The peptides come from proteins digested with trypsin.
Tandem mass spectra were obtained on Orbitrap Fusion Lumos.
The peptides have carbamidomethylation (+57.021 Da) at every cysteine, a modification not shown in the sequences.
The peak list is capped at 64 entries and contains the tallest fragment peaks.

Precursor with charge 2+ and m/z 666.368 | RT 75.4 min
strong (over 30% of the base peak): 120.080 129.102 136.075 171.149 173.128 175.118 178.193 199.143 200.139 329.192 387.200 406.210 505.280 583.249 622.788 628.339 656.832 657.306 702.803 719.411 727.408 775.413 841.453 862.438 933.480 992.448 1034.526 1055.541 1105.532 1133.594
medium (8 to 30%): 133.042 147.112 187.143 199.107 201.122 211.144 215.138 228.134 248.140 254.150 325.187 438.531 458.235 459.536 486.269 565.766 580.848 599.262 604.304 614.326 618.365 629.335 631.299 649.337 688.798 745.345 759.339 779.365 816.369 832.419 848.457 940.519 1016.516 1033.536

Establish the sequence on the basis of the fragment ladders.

Precursor m/z = 666.368, charge = 2+, neutral mass = 1330.721 Da.

y ladder, starting at 19.018 for water plus a proton, read from the C-terminus:
y1 175.118: +156.100 = R
y3 329.192: +154.074 = a gap (could be G + P, in either order)
y4 458.235: +129.043 = E
y6 628.339: +170.104 = a gap (could be A + V, or G + L/I, in either order)
y7 775.413: +147.074 = F
y8 862.438: +87.025 = S
y9 933.480: +71.042 = A
y10 1034.526: +101.046 = T
y11 1133.594: +99.068 = V
Last y -> MH+ (whole peptide): 198.13 = perhaps V + V

So far the sequence reads {198.13}VTASF{170.104}E{154.074}R, with masses in place of the unread parts.

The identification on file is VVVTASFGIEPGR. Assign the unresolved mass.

198.13 = VV (calculated 198.137)
170.104 = GI (calculated 170.106)
154.074 = PG (calculated 154.074)
Whole peptide: calculated 1330.725 Da, measured 1330.721.

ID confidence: high, 99%
Peaks accounted for: 120.080 -> Imm-F, 171.149 -> a2, 175.118 -> y1, 199.143 -> b2, 329.192 -> y3, 458.235 -> y4, 628.339 -> y6, 775.413 -> y7, 862.438 -> y8, 933.480 -> y9, 1016.516 -> y10-H2O, 1034.526 -> y10, 1133.594 -> y11
Looks chimeric with: NLLCLDVSENR, 2+, precursor 666.83. Ions: 228.134 -> b2, 604.304 -> y5, 832.419 -> y7, 992.448 -> y8, 1105.532 -> y9